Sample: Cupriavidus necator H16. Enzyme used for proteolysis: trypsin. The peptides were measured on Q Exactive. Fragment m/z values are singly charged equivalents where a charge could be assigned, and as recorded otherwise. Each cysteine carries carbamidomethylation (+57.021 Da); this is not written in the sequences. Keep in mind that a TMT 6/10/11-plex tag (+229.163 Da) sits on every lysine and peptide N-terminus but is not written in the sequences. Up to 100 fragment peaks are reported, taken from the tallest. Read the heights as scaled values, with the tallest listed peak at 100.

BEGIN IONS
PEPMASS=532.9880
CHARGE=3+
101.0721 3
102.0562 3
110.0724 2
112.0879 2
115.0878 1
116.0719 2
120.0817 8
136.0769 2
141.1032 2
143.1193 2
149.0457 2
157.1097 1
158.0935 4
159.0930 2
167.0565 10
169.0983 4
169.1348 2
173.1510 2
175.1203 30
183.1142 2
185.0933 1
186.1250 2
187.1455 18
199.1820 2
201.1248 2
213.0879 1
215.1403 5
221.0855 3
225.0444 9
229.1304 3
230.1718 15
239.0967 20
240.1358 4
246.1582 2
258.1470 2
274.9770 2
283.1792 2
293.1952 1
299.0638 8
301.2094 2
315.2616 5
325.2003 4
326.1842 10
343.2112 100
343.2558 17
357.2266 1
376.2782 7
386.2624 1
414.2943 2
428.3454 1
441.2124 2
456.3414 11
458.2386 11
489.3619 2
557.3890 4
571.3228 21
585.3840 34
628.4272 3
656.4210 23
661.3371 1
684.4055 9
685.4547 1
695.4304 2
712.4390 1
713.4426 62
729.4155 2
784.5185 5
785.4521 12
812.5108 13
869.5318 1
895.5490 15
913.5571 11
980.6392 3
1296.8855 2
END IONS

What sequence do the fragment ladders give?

Neutral precursor mass: 1595.942 Da, from m/z 532.9880 at charge 3+.

y series read C-terminus first; origin at water plus a proton (19.018):
y1 175.1203: +156.1025 = R
y2 246.1582: +71.0379 = A
y3 343.2112: +97.0530 = P
y4 458.2386: +115.0274 = D
y5 571.3228: +113.0842 = L/I
y6 684.4055: +113.0827 = L/I
y7 785.4521: +101.0466 = T
From the last y ion up to MH+: 811.50 = a gap, left open

The b series goes from the N-terminus, and its starting value is a proton (1.007):
b1 343.2558: +342.2485 = L/I with the terminal +229.16
b2 456.3414: +113.0856 = L/I
b3 585.3840: +129.0426 = E
b4 656.4210: +71.0370 = A
b5 713.4426: +57.0216 = G
b6 812.5108: +99.0682 = V
b7 913.5571: +101.0463 = T

Sequence matched: LLEAGVTLLDPAR (theoretical mass 1595.945 Da). Caveat: nothing in these steps tells L from I.

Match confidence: very high
Fragment matches:
343.2112: y3
713.4426: b5
585.3840: b3
175.1203: y1
656.4210: b4
571.3228: y5
187.1455: int(TL-CO)
343.2558: b1
895.5490: b7-H2O
230.1718: whole tag
812.5108: b6
785.4521: y7
456.3414: b2
458.2386: y4
913.5571: b7
326.1842: y3-NH3
684.4055: y6
784.5185: a6
315.2616: a1
215.1403: int(TL)
169.0983: int(PA)
325.2003: y3-H2O
557.3890: a3
240.1358: int(GVT-H2O)
158.0935: y1-NH3
229.1304: y2-NH3
628.4272: a4
102.0562: Imm-E
258.1470: int(GVT)
201.1248: int(VT)
183.1142: int(VT-H2O)
112.0879: Imm-R-NH3
695.4304: b5-H2O
141.1032: int(PA-CO)
441.2124: y4-NH3
246.1582: y2
428.3454: a2
213.0879: int(DP)
157.1097: y1-H2O
185.0933: int(DP-CO)